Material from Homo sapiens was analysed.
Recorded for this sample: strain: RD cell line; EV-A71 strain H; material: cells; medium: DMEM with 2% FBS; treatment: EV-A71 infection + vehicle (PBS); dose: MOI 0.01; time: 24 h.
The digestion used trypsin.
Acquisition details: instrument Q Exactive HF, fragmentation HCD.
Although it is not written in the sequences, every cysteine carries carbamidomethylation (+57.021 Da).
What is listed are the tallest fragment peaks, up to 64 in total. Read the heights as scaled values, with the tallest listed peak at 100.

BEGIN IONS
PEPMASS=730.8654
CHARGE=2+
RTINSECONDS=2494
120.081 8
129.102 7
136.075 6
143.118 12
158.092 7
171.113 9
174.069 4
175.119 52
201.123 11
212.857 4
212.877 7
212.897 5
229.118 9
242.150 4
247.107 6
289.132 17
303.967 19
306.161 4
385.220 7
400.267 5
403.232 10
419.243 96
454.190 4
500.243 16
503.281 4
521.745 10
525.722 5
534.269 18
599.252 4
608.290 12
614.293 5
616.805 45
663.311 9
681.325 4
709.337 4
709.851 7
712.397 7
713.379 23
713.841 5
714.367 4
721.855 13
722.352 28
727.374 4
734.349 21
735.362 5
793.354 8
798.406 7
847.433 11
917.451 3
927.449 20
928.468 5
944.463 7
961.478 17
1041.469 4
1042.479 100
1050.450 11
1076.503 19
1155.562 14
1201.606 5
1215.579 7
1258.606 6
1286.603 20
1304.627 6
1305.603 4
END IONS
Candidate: VERDNLAEDIMR, 99%
Modifications: none | Calculated monoisotopic mass: 1459.7089 Da | From protein: Vimentin (VIM, P08670) | Position in protein: 173-184 | Taxon: Homo sapiens | Peptide ends: one end was not made by the enzyme | Order taken from the database: none
Peak assignments: 1042.479 [b9]; 419.243 [y3]; 175.119 [y1]; 616.805 [y10++]; 722.352 [p-NH3++]; 734.349 [y6]; 927.449 [b8]; 1286.603 [b11]; 1076.503 [y9]; 534.269 [y4]; 289.132 [y2-NH3]; 961.478 [y8]; 500.243 [b4]; 1155.562 [b10]; 721.855 [p-H2O++]; 608.290 [y10-NH3++]; 201.123 [a2]; 847.433 [y7]; 521.745 [b9++]; 229.118 [b2]; 663.311 [y5]; 1215.579 [y10-NH3]; 158.092 [y1-NH3]; 385.220 [b3]; 798.406 [b7]; 1258.606 [a11]; 614.293 [b5]; 306.161 [y2]; 727.374 [b6]; 681.325 [y11++]